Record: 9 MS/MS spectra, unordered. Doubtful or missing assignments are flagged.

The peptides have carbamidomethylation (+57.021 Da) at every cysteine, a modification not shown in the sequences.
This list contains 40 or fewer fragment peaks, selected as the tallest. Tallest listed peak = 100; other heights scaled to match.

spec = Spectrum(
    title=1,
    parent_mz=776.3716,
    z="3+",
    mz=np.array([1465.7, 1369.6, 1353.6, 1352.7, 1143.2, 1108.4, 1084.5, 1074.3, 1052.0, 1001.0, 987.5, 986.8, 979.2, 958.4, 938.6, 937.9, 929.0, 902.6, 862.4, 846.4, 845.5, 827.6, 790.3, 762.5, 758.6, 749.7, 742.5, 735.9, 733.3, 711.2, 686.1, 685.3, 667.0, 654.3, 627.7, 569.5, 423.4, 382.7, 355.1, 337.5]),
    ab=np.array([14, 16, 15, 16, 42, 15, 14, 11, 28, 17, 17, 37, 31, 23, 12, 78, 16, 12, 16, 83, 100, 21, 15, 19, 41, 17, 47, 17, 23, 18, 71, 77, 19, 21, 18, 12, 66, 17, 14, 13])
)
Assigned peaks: y8 at 845.5 | y8++ at 423.4 | y9 at 958.4 | y17++ at 937.9 | y18++ at 986.8 | y19++ at 1052.0 | b3 at 355.1 | b11++ at 627.7 | b12 at 1369.6 | b12++ at 685.3 | b14++ at 790.3 | b17-H2O++ at 938.6 | b13-NH3++ or b13-H2O++ at 733.3
What it could be:
1. [Delta:H(2)C(2)]-QAEVANQETKEDLPAENGETK, 35%

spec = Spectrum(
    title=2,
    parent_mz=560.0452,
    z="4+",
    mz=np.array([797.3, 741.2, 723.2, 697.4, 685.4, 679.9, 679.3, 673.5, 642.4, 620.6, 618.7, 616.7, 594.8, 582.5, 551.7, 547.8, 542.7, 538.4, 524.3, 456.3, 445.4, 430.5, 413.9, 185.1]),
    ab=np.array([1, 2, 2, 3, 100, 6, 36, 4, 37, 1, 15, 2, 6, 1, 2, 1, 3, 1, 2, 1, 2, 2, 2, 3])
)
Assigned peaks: y15+++ at 618.7 | y16+++ at 642.4 | b2 at 185.1 | y17-H2O+++ at 679.3 | y10++ or y17+++ at 685.4
What it could be:
1. ALEAANGELEVKIRDW[Trp->Kynurenin]YQK, 70%

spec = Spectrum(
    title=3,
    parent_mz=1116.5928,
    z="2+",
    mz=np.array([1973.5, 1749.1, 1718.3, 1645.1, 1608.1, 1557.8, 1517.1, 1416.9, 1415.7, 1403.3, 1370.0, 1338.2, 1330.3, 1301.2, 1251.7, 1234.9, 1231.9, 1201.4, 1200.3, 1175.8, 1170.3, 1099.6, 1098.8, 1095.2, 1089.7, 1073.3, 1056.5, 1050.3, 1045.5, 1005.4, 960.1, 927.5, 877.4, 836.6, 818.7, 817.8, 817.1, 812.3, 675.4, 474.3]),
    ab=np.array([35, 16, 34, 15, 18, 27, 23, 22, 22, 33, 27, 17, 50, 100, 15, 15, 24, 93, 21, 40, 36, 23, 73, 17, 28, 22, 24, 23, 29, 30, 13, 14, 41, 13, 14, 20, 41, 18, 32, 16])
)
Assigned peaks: y7 at 675.4 | y11 at 1045.5 | y13 at 1231.9 | y15 at 1415.7 | y16 at 1517.1 | y17 at 1645.1 | b7 at 817.1 | b15 at 1557.8 | y15 isotope at 1416.9
What it could be:
1. [Delta:H(2)C(2)]-AFELTQTPSSVEAAVGGTVTIK, 35%

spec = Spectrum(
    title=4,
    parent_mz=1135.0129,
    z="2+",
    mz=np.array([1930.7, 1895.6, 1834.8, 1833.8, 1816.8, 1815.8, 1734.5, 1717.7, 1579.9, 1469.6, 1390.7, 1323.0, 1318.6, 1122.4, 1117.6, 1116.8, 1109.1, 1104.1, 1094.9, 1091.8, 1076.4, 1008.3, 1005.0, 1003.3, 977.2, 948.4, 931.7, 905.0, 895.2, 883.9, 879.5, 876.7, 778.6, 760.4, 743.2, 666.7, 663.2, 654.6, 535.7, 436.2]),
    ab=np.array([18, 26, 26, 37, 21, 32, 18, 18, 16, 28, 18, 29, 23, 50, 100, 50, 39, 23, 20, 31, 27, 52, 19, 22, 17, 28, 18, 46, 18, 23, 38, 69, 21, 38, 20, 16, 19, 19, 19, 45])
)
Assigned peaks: y3 at 436.2 | y6 at 778.6 | y7 at 879.5 | y8 at 1008.3 | y9 at 1122.4 | y12 at 1469.6 | y15++ at 876.7 | y16++ at 905.0 | y17 at 1895.6 | y17++ at 948.4 | y18++ at 1005.0 | b13 at 1390.7 | b16 at 1734.5 | b17 at 1833.8 | y6-H2O at 760.4 | b16-NH3 at 1717.7 | b17-H2O at 1815.8 | b18-NH3 at 1930.7 | b17 isotope at 1834.8
What it could be:
1. [Acetyl]-AM[Oxidation]LSGPGQFAENETNEVNFR, 85%
PTMs: acetylation on the N-terminus and oxidation on M2
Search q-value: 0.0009
Species: Homo sapiens

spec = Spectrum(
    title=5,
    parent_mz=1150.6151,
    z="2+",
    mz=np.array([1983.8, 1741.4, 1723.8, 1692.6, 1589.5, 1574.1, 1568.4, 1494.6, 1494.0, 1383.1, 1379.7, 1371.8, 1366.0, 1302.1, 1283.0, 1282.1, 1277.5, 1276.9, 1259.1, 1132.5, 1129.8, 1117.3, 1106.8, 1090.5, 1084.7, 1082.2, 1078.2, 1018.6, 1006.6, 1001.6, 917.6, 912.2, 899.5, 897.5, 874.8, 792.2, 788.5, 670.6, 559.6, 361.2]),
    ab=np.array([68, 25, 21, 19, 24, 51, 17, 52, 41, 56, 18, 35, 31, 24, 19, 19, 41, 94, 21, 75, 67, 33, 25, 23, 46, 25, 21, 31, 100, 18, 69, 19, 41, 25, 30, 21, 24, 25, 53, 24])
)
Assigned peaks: y5 at 559.6 | y7 at 788.5 | y8 at 917.6 | y9 at 1018.6 | y11 at 1276.9 | b11 at 1283.0 | y6-NH3 at 670.6 | y9-NH3 at 1001.6 | b9-H2O at 1006.6
What it could be:
1. [Delta:H(2)C(2)]-LLEIITTTIEETETQNQGIK, 35%

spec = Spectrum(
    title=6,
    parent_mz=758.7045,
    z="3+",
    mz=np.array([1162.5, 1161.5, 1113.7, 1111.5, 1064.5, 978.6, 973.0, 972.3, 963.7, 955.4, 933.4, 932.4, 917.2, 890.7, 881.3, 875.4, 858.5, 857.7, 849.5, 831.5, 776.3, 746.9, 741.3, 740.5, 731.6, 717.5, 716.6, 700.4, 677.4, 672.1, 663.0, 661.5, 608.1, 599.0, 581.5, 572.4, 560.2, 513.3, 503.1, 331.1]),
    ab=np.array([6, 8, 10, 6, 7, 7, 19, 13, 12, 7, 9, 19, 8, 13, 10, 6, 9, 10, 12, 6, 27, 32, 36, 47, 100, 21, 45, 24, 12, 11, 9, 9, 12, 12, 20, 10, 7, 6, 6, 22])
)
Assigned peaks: y3 at 331.1 | y5 at 560.2 | y6 at 661.5 | y7 at 776.3 | y8 at 875.4 | y9 at 932.4 | y11 at 1161.5 | y11++ at 581.5 | y14++ at 731.6 | y18++ at 917.2 | b10 at 1113.7 | b11++ at 608.1 | b12++ at 672.1 | b13++ at 700.4 | b18++ at 972.3 | b20++ at 1064.5 | y11-H2O++ at 572.4 | b11-H2O++ at 599.0 | b12-H2O++ at 663.0 | y9 isotope at 933.4 | y11 isotope at 1162.5
What it could be:
1. [Acetyl]-VNWKADGNSVTQGVDTTQPSK, 75%

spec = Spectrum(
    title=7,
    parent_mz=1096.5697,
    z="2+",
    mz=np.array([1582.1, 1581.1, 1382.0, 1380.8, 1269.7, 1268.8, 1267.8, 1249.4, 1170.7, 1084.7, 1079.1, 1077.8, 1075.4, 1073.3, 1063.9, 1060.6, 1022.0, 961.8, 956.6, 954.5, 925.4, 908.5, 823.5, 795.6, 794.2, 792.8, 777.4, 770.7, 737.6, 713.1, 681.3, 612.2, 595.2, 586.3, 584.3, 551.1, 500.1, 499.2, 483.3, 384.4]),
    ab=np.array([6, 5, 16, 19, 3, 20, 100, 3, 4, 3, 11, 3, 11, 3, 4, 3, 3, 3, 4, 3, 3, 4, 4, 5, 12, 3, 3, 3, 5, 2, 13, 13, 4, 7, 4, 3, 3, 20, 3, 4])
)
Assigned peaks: y10 at 1170.7 | y11 at 1267.8 | y12 at 1380.8 | y14 at 1581.1 | b3 at 384.4 | b4 at 499.2 | b5 at 612.2 | b8 at 925.4 | b6-H2O at 681.3 | b7-H2O at 794.2 | b8-NH3 at 908.5 | a5 at 584.3 | b4 isotope at 500.1 | y11 isotope at 1268.8 | y12 isotope at 1382.0 | y14 isotope at 1582.1
What it could be:
1. [Delta:H(2)C(2)]-NNEDISIIPPLFTVSVDHR, 40%

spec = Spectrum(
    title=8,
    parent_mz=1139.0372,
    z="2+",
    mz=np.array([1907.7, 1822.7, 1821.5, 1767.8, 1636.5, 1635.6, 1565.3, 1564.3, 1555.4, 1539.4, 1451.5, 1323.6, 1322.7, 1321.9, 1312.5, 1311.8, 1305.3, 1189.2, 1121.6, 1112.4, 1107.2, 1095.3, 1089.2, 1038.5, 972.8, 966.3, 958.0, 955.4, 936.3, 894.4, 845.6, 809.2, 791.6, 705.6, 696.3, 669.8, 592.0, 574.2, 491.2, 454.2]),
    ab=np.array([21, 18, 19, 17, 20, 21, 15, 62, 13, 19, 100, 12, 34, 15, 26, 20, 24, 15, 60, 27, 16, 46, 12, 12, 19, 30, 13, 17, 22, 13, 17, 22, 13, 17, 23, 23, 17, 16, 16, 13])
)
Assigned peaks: y4 at 491.2 | y5 at 592.0 | y8 at 966.3 | y9 at 1095.3 | y11 at 1322.7 | y12 at 1451.5 | y13 at 1564.3 | y14 at 1635.6 | y16 at 1821.5 | b9 at 955.4 | y5-H2O at 574.2 | b7-NH3 at 696.3 | b8-NH3 at 809.2 | b14-NH3 at 1555.4 | y11 isotope at 1323.6 | y13 isotope at 1565.3 | y14 isotope at 1636.5
What it could be:
1. NNNIDAAIENIENM[Oxidation]LTSE[Methyl]NK, 85%
PTMs: oxidation on M14 and methylation on E18
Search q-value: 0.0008
Species: Homo sapiens

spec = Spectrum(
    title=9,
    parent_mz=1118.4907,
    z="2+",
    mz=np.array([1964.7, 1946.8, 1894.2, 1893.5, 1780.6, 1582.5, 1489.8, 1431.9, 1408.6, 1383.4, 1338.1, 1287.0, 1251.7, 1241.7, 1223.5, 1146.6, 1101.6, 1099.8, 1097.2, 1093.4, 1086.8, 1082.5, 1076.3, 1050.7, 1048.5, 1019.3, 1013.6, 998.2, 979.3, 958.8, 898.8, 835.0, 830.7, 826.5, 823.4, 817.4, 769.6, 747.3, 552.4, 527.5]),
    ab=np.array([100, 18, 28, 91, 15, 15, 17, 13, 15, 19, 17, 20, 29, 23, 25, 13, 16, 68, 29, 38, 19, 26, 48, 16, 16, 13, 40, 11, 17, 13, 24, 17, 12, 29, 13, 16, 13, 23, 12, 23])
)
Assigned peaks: y5 at 527.5 | y9 at 898.8 | y10 at 1013.6 | y12 at 1241.7 | y14 at 1489.8 | b6 at 747.3 | b10 at 1223.5 | b16 at 1780.6 | b18 at 1964.7 | b18-H2O at 1946.8 | a9 at 1082.5
What it could be:
1. [Acetyl]-MDTDLETM[Oxidation]DLDQGGEALAPR, 40%

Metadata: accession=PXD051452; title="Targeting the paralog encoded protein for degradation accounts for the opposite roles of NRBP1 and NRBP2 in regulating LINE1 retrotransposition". The material is from Homo sapiens. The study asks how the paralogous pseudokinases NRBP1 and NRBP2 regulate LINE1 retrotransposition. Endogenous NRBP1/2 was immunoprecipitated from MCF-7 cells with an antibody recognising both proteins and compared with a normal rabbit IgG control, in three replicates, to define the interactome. The protease used was trypsin. Fragment m/z values are accurate only to about 0.5.